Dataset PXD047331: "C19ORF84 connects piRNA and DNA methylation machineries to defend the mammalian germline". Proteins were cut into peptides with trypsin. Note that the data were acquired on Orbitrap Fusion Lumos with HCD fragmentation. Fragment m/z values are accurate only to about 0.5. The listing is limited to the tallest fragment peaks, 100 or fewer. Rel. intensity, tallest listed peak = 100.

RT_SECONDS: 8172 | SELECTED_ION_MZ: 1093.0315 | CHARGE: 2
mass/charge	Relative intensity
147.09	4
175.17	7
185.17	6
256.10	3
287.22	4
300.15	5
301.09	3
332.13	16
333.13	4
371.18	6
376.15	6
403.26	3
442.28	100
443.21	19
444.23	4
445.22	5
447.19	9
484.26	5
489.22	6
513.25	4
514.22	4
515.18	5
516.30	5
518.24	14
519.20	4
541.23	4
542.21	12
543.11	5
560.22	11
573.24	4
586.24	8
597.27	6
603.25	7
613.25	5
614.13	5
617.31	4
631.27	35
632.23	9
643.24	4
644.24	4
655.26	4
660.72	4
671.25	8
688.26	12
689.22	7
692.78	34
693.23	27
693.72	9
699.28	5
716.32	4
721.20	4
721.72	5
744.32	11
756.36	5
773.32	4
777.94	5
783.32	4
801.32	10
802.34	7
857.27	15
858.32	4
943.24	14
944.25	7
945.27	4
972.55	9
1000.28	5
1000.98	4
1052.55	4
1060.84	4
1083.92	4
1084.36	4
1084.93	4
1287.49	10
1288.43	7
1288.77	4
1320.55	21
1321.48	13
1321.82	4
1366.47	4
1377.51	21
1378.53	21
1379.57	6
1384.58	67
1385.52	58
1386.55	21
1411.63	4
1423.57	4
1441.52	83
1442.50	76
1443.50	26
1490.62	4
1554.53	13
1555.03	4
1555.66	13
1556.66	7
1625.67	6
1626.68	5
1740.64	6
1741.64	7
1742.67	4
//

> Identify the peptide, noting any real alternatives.
ALFLDALGPPAM[Oxidation]DGEGGDPGIR
Match confidence: 99%

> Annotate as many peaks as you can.
y1 at 175.17; y4 at 442.28; y7 at 671.25; y9 at 857.27; y10 at 972.55; y13 at 1287.49; y14 at 1384.58; y14^2 at 692.78; y15 at 1441.52; y15^2 at 721.20; y16 at 1554.53; y16^2 at 777.94; y17 at 1625.67; y18 at 1740.64; y20^2 at 1000.98; b2 at 185.17; b3 at 332.13; b4 at 445.22; b5 at 560.22; b6 at 631.27; b7 at 744.32; b8 at 801.32; y6-17 at 597.27; y14-18 at 1366.47; y15-18 at 1423.57; b5-18 at 542.21; b6-18 at 613.25; a6 at 603.25; a7 at 716.32; a8 at 773.32; p-18^2 at 1083.92; y4 iso1 at 443.21; b5-18 iso1 at 543.11; b6 iso1 at 632.23; b8 iso1 at 802.34; y9 iso1 at 858.32; y13 iso1 at 1288.43; y15 iso1 at 1442.50; y17 iso1 at 1626.68; y18 iso1 at 1741.64

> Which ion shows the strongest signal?
The signal at m/z 442.28 is annotated y4: the last 4 residues (PGIR), charge 1+.